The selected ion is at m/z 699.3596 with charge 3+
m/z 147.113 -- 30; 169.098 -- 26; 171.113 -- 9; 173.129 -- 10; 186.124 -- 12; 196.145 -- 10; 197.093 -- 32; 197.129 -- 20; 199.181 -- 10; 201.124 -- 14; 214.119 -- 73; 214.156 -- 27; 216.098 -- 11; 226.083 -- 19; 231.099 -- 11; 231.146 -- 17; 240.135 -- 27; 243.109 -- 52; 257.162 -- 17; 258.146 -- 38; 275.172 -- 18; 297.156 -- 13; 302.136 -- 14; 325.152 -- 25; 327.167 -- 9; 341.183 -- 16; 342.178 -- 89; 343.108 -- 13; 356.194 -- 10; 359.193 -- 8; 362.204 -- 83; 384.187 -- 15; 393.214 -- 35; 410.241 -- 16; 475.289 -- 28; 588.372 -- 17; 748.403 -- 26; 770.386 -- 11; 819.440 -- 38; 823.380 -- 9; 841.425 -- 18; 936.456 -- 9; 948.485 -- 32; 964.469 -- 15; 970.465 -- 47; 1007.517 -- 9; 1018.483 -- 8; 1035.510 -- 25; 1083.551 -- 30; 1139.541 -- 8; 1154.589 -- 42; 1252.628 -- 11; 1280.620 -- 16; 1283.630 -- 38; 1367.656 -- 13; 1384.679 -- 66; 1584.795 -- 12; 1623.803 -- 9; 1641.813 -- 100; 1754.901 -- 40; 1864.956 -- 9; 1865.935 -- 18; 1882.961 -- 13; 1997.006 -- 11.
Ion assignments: y1 (147.113) | y2 (275.172) | y3 (362.204) | y4 (475.289) | y5 (588.372) | y6 (748.403) | y7 (819.440) | y8 (948.485) | y11 (1283.630) | y12 (1384.679) | y14 (1584.795) | y15 (1641.813) | y16 (1754.901) | y17 (1882.961) | y18 (1997.006) | b2 (214.119) | b3 (342.178) | b9 (964.469) | b10 (1035.510) | y2-18 (257.162) | y2-17 (258.146) | y12-17 (1367.656) | y15-18 (1623.803) | y17-18 (1864.956) | y17-17 (1865.935) | b2-17 (197.093) | b3-17 (325.152) | b10-17 (1018.483) | a2 (186.124) | a10 (1007.517) | internal IG (171.113) | internal SI-28 (173.129) | internal SI (201.124) | internal SQ (216.098) | internal NQ (243.109) | internal NQI (356.194) | internal GSIT (359.193)
Best match: VNQIGSITEAIEAC(cam)LLSQK and a sodium ion in place of a proton (+21.982 Da), position not fixed by the fragments
Est. probability: 90%
Organism: Plasmodium falciparum | Observed mass: 2095.057 Da

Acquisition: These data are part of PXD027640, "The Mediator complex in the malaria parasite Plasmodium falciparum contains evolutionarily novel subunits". The sample derives from Plasmodium falciparum 3D7. The study asks whether Plasmodium falciparum has a Mediator complex. It identifies interaction partners of the conserved Mediator subunit PfMed31 by co-immunoprecipitation of HA-tagged PfMed31 from parasites, followed by mass spectrometry. Only one pull-down run is deposited. Digestion enzyme: trypsin. Instrument used: Q Exactive.